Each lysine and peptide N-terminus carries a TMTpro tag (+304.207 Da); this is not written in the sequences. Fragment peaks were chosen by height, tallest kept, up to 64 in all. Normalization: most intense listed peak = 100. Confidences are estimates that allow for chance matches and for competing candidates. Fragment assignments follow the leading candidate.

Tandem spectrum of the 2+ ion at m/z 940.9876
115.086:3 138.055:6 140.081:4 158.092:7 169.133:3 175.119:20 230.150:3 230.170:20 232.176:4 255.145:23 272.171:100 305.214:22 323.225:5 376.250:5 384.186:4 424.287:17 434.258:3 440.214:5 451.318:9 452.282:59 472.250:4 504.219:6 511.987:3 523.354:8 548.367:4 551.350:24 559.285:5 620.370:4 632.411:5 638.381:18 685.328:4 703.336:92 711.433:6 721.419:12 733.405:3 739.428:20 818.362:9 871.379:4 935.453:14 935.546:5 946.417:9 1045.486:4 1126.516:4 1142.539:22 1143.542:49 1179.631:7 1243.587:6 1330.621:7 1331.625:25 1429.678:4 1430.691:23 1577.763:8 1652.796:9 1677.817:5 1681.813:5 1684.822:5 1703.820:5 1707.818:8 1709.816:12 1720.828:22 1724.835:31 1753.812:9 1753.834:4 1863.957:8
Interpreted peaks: y1 +R 175.119 | y2 +P 272.171 | y4 +AE 472.250 | y5 +S 559.285 | y7 +GS 703.336 | y8 +D 818.362 | y10 +GA 946.417 | y11 +V 1045.486 | y12 +P 1142.539 | y13 +T 1243.587 | y14 +S 1330.621 | y15 +V 1429.678 | b1 +F 452.282 | b2 +V 551.350 | b3 +S 638.381 | b4 +T 739.428 | b6 +PV 935.546 | y1-NH3 158.092 | y2-NH3 255.145 | y3-NH3 384.186 | y7-H2O 685.328 | b3-H2O 620.370 | b4-H2O 721.419 | a1 424.287 | a2 523.354 | a4 711.433 | internal PVGAD 440.214 | whole tag 305.214
Candidate: FVSTPVGADGSSAEPR
ID confidence: 99%
Molecular formula: C75[13C]7H130N20[15N]2O28 | Theoretical neutral mass: 1879.9600 Da | Precursor mass error: +0.3 ppm | Intensity explained: 60% | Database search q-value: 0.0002 | From protein: Rho GTPase-activating protein 27 (Arhgap27, A2AB59) | Precursor neutral mass: 1879.961 Da | Order not shown by the fragments: G7-A8, G10-S11, A13-E14

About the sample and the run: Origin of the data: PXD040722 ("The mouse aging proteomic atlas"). The sample was sourced from Mus musculus. Sample conditions: strain: C57BL/6J; genotype: wild type; mixed in run: ages 6, 15, 24 and 30 months. Protein cleavage by trypsin. The instrument was Orbitrap Fusion Lumos.